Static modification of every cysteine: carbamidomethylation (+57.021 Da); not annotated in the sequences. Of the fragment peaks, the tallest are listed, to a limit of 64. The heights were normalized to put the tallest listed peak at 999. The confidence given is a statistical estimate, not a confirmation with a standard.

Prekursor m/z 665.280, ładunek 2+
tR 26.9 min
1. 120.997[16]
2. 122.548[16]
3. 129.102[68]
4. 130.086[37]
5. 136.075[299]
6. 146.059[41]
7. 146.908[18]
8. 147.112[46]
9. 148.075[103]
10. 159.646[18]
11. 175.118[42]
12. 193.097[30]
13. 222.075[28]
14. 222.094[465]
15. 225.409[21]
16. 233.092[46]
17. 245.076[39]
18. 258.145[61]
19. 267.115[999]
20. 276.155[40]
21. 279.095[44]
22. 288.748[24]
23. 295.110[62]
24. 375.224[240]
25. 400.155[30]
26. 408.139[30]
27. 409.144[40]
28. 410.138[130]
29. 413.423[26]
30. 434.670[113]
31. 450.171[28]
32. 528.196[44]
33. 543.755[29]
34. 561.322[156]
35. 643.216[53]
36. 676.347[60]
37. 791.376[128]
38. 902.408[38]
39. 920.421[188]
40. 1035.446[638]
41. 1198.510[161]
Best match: MYN[+0.9840]EDDSVVEK
Chance of being right: 99%
Could also be: none found
Modified residues: deamidation on N3 | Elemental formula: C55H84N12O24S | Theoretical neutral mass: 1328.5442 Da | Intensity explained: 74% | Bonds covered: 9 of 10 | From protein: Probable tubulin polyglutamylase TTLL2 (TTLL2, Q9BWV7) | Observed mass: 1328.545 Da
Fragment annotation:
1. 120.997[16] <unassigned>
2. 122.548[16] <unassigned>
3. 129.102[68] <y1-H2O>
4. 130.086[37] <y1-NH3>
5. 136.075[299] <imm. Y>
6. 146.059[41] <unassigned>
7. 146.908[18] <unassigned>
8. 147.112[46] <y1>
9. 148.075[103] <unassigned>
10. 159.646[18] <unassigned>
11. 175.118[42] <unassigned>
12. 193.097[30] <unassigned>
13. 222.075[28] <unassigned>
14. 222.094[465] <unassigned>
15. 225.409[21] <unassigned>
16. 233.092[46] <unassigned>
17. 245.076[39] <internal-N[+0.9840]E>
18. 258.145[61] <y2-H2O>
19. 267.115[999] <a2>
20. 276.155[40] <y2>
21. 279.095[44] <internal-YN[+0.9840]>
22. 288.748[24] <unassigned>
23. 295.110[62] <b2>
24. 375.224[240] <y3>
25. 400.155[30] <unassigned>
26. 408.139[30] <internal-YN[+0.9840]E>
27. 409.144[40] <unassigned>
28. 410.138[130] <b3>
29. 413.423[26] <unassigned>
30. 434.670[113] <unassigned>
31. 450.171[28] <unassigned>
32. 528.196[44] <unassigned>
33. 543.755[29] <unassigned>
34. 561.322[156] <y5>
35. 643.216[53] <unassigned>
36. 676.347[60] <y6>
37. 791.376[128] <y7>
38. 902.408[38] <y8-H2O>
39. 920.421[188] <y8>
40. 1035.446[638] <y9>
41. 1198.510[161] <y10>

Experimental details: Organism(s): Homo sapiens. The proteins underwent trypsin digestion. Fragmentation by HCD.